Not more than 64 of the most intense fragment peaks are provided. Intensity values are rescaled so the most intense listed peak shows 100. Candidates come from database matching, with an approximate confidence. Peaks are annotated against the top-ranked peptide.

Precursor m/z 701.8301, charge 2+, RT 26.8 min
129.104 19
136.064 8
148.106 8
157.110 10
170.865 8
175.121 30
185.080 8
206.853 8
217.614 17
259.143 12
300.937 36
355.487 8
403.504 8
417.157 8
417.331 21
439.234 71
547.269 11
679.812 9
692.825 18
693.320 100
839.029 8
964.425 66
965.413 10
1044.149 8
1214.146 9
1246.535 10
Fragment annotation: 175.121 = y1 +R, 439.234 = y3 +YT, 547.269 = b4, 964.425 = b8, 157.110 = y1-H2O, 259.143 = y2-NH3, 692.825 = precursor-H2O++, 693.320 = precursor-NH3++
Top hit: RFNETNSDYTR - highly likely, 90%
Calculated monoisotopic mass: 1401.6273 Da | Precursor error: +13.1 ppm | Backbone bonds with an ion: 3 of 10 | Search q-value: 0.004 | Observed mass: 1401.646 Da | Residues whose order the peaks leave open: R1-E4, T5-D8, Y9-T10

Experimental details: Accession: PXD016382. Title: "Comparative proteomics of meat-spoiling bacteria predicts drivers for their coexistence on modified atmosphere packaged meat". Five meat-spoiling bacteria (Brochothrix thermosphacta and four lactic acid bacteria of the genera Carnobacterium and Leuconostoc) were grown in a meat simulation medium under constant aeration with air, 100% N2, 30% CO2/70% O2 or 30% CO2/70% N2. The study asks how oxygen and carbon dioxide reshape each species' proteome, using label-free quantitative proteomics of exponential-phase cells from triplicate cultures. The sample: material: bacterial cells; medium: meat simulation medium; time: exponential growth phase. The protease used was trypsin. Data were collected with HCD fragmentation on Q Exactive HF-X.